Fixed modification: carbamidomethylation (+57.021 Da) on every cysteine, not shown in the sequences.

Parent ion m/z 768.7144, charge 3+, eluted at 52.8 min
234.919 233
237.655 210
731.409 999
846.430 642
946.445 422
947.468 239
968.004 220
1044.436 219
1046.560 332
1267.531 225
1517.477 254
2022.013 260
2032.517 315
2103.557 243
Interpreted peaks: y(7) (731.409), y(8) (846.430), b(9) (946.445), y(10) (1046.560)
Peptide matches: {"MGAKREASDPGSATVDPSTATVR": "about even"}

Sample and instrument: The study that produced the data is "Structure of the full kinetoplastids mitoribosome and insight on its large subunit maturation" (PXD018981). The study covers Leishmania tarentolae and Trypanosoma cruzi cruzi. Digestion: trypsin. Instrument: Q Exactive (fragmentation by HCD).